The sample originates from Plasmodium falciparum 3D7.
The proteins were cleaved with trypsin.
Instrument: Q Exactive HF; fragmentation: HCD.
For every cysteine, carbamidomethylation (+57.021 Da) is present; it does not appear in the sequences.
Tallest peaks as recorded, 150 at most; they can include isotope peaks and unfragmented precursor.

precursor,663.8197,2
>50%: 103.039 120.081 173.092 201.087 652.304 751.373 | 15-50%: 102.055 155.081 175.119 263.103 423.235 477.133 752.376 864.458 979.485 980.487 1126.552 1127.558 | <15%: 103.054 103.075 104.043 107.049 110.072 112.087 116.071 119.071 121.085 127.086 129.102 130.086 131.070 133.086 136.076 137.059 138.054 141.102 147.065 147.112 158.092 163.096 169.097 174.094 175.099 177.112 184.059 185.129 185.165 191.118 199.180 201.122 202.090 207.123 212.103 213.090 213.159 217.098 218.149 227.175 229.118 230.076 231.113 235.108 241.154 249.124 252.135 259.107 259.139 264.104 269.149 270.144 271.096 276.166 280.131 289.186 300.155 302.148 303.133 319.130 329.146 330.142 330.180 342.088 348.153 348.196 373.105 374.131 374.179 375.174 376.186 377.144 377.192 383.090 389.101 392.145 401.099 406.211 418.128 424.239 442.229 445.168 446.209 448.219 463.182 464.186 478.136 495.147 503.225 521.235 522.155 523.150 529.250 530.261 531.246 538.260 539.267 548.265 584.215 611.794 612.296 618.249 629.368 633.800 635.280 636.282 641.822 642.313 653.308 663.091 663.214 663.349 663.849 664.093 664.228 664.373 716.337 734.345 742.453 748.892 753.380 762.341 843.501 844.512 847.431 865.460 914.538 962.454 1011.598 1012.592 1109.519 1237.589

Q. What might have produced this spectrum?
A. AEFDIVNDFTR
Estimated probability: 0.99

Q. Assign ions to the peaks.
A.
  751.373 y6
  201.087 b2
  120.081 immonium F
  173.092 a2
  652.304 y5
  864.458 y7
  979.485 y8
  423.235 y3
  1126.552 y9
  752.376 y6 isotope
  175.119 y1
  263.103 int FD
  102.055 immonium E
  980.487 y8 isotope
  1127.558 y9 isotope
  865.460 y7 isotope
  463.182 b4
  538.260 y4
  653.308 y5 isotope
  235.108 int FD-CO
  376.186 y6 2+
  424.239 y3 isotope
  635.280 y5-NH3
  259.139 y2-NH3
  276.166 y2
  348.153 b3
  374.131 int EFD-H2O
  229.118 int DI
  185.165 int IV-CO
  201.122 int DI-CO
  121.085 immonium F isotope
  249.124 int FT
  329.146 int VND
  392.145 int EFD
  734.345 y6-NH3
  231.113 int FT-H2O
  406.211 y3-NH3
  202.090 b2 isotope
  158.092 y1-NH3
  174.094 a2 isotope
  112.087 immonium R-NH3
  213.159 int IV
  962.454 y8-NH3
  230.076 int ND
  377.144 int NDF
  847.431 y7-NH3
  521.235 y4-NH3
  445.168 b4-H2O
  464.186 b4 isotope
  539.267 y4 isotope
  264.104 int FD isotope
  442.229 int DIVN
  1237.589 y10-H2O
  753.380 y6 2nd isotope
  330.142 b3-H2O
  636.282 y5-NH3 isotope
  1109.519 y9-NH3

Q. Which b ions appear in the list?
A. b2, b3 and b4.

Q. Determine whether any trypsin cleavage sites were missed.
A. None present.

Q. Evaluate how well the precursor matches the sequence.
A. Compared with the calculated m/z (663.8199), the error amounts to -0.3 ppm.

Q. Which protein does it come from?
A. Suppressor of kinetochore protein 1, putative (PF3D7_1367000, Q8ID38), residues 136 to 146.